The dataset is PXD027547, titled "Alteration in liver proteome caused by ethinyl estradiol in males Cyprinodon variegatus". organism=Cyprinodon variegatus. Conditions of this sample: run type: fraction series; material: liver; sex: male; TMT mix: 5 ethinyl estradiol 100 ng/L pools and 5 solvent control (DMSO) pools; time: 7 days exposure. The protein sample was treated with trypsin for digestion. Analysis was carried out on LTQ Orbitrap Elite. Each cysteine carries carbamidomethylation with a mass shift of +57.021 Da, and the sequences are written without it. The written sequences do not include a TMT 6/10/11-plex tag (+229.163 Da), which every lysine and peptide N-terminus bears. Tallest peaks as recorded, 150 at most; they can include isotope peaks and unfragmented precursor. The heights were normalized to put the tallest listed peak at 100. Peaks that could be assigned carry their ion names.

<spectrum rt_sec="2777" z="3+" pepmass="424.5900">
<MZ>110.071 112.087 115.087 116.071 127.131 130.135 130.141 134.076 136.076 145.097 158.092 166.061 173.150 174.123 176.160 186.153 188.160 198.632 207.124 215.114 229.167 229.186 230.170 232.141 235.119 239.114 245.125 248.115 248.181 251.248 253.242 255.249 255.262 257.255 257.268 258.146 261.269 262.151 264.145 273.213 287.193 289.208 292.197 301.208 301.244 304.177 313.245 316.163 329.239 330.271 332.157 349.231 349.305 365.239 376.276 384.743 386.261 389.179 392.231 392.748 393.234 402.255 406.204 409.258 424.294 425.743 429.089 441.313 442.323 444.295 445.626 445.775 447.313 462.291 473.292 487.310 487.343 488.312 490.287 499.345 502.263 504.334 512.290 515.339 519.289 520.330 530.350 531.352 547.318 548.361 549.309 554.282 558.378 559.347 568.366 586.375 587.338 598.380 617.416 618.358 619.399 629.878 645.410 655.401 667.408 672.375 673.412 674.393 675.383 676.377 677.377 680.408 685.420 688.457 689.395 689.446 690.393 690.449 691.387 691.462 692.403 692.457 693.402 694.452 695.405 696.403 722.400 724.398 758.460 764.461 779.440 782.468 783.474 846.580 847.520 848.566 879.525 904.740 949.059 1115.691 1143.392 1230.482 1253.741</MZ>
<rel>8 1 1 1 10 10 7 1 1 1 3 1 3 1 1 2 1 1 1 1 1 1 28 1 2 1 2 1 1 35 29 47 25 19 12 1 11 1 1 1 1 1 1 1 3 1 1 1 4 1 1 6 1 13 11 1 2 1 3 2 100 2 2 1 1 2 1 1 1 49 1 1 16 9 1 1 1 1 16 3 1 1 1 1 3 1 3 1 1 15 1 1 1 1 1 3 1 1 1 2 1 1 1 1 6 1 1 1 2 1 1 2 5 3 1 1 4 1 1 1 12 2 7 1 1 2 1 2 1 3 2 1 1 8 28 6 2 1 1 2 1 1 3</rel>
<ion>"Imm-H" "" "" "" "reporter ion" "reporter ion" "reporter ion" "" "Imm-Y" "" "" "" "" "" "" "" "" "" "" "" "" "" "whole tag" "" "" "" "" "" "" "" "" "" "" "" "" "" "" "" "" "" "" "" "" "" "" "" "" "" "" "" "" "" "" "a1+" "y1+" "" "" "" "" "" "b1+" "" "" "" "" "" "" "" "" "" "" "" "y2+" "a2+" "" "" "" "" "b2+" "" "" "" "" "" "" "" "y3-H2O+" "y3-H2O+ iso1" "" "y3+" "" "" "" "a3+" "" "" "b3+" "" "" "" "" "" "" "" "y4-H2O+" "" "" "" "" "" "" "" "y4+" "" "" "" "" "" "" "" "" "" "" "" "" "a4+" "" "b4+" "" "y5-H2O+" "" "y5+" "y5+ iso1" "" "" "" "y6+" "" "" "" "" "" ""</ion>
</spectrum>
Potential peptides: {"YPPHTAK": "high"}
Modifications: only the fixed ones
Molecular formula: C54[13C]8H96N12[15N]2O14
Monoisotopic mass: 1270.7440 Da
Precursor error: +3.3 ppm
Intensity explained: 40%
Bonds covered: 6 of 6